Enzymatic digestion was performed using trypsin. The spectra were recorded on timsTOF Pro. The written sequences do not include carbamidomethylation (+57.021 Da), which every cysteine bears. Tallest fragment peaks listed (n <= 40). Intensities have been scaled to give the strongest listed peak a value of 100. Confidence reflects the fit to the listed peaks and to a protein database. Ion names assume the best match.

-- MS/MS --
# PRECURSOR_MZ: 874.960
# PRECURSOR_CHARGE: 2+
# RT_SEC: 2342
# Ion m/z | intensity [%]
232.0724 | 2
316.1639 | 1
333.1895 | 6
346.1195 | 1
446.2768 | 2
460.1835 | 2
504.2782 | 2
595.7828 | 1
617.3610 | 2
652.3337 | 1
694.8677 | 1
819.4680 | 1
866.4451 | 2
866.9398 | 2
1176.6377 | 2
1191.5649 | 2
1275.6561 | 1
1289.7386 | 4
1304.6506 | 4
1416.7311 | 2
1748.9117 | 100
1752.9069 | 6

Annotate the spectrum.
- 333.1895: y2 +WK
- 446.2768: y3 +I
- 819.4680: y6 +PYL
- 1176.6377: y9 +SNR
- 1289.7386: y10 +L
- 232.0724: b2 +CA
- 460.1835: b4 +ID
- 595.7828: b10(2+)
- 652.3337: b11(2+) +L
- 1416.7311: b12 +I
- 316.1639: y2-NH3
- 866.4451: precursor-NH3(2+)
- 1748.9117: precursor
- 866.9398: precursor-NH3(2+) M+1

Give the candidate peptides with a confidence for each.
CAIDLSNRPYLIWK (almost certain)

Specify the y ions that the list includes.
y2, y3, y6, y9 and y10.